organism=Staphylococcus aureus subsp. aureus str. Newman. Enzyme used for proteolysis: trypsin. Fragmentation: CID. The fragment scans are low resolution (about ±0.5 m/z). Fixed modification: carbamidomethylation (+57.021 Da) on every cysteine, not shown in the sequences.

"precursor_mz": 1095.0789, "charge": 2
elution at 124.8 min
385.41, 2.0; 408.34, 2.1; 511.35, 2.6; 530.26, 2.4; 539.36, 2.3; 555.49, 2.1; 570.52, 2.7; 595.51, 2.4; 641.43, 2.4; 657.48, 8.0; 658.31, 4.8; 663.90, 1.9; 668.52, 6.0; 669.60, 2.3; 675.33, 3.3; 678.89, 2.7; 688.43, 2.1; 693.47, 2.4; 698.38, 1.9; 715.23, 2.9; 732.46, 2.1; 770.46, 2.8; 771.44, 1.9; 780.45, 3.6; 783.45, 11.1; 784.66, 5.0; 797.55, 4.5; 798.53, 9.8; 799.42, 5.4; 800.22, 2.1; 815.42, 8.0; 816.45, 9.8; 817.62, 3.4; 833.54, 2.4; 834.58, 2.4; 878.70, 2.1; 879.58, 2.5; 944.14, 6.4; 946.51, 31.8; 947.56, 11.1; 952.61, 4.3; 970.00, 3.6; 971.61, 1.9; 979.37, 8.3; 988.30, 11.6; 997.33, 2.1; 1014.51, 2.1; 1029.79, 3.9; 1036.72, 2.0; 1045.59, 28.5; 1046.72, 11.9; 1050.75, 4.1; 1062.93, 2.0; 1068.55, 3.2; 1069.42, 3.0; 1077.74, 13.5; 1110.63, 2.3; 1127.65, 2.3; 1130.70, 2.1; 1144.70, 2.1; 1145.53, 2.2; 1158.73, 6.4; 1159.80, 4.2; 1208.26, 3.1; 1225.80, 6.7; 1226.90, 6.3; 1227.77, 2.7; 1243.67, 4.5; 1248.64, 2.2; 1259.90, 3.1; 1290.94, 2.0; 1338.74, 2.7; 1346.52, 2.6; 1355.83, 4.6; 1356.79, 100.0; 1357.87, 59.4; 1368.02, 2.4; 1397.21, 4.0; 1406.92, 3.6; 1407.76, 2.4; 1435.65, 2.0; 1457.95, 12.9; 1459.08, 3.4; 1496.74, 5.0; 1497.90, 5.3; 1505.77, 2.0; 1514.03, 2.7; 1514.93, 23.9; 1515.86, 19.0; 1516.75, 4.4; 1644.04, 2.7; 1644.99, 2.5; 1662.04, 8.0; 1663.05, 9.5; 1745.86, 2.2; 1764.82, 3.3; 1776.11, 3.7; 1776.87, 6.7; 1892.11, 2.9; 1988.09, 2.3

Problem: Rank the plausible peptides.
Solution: TIAQNFGTPTIVYDELQIR[+10.0083] 99%

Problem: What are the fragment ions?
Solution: {"1356.79": "y11+", "1357.87": "y11+ isotope", "946.51": "y7+", "1045.59": "y8+", "1514.93": "y13+", "1515.86": "y13+ isotope", "1457.95": "y12+", "1046.72": "y8+ isotope", "988.30": "y17++", "783.45": "y6+", "947.56": "y7+ isotope", "816.45": "b8-NH3+", "1663.05": "y14+ isotope", "979.37": "y17-H2O++", "1662.04": "y14+", "815.42": "b8-H2O+", "657.48": "b6-H2O+", "1225.80": "b12-H2O+", "1158.73": "y9+", "1226.90": "b12-H2O+ isotope", "668.52": "y5+", "1497.90": "y13-NH3+", "1243.67": "b12+", "952.61": "y16++", "1159.80": "y9+ isotope", "1776.11": "y15+", "1406.92": "b13+", "1459.08": "y12+ isotope", "817.62": "b8-NH3+ isotope", "675.33": "b6+", "1259.90": "y10+", "1892.11": "b17+", "1338.74": "y11-H2O+", "1644.04": "y14-H2O+", "511.35": "b5-NH3+", "833.54": "b8+", "1407.76": "b13+ isotope", "539.36": "y4+", "1988.09": "b18-NH3+", "1127.65": "b11-NH3+", "669.60": "y5+ isotope", "1745.86": "b16-H2O+", "732.46": "b7+", "408.34": "y3-H2O+", "1014.51": "b10-NH3+", "1144.70": "b11+"}

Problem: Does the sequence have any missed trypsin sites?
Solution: None were missed.

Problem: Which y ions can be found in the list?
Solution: y4, y5, y6, y7, y8, y9, y10, y11, y12, y13, y14, y15, y16 and y17.

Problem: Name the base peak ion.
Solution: m/z 1356.79, ion y11+, the last 11 residues (PTIVYDELQIR), charge 1+.

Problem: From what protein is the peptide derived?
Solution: Diaminopimelate decarboxylase (lysA, A0A0H3KCP4), residues 20 to 38.